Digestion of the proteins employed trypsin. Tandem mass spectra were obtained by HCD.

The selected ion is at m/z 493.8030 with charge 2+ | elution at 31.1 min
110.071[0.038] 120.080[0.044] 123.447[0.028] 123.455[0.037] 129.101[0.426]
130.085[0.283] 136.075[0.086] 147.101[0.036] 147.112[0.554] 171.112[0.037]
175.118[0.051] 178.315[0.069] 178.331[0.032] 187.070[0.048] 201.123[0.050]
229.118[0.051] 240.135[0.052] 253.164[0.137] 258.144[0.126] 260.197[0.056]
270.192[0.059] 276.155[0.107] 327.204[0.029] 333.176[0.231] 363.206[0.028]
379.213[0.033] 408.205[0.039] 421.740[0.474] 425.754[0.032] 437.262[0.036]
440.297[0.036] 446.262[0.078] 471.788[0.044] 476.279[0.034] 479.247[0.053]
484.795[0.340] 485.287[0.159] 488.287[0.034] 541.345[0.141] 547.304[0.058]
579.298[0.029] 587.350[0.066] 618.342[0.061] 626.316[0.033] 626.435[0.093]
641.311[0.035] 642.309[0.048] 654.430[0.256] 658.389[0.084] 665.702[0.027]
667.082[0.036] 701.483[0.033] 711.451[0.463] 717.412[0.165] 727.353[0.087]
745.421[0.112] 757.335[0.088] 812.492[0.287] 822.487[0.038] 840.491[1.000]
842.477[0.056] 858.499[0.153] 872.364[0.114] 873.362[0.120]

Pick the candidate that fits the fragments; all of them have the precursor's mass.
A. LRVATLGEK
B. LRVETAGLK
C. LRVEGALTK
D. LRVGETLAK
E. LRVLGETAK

It is A, LRVATLGEK.

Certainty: 99%
Peaks accounted for: y1-H2O at 129.101 | y1-NH3 at 130.085 | y1 at 147.112 | VA internal at 171.112 | GE internal at 187.070 | b2-NH3 at 253.164 | y2-H2O at 258.144 | b2 at 270.192 | y2 at 276.155 | y3 at 333.176 | y8++ at 437.262 | b4 at 440.297 | y4 at 446.262 | p-H2O++ at 484.795 | p-NH3++ at 485.287 | b5 at 541.345 | y5 at 547.304 | y6 at 618.342 | a6 at 626.435 | b6 at 654.430 | b7 at 711.451 | y7 at 717.412 | b8-H2O at 822.487 | b8 at 840.491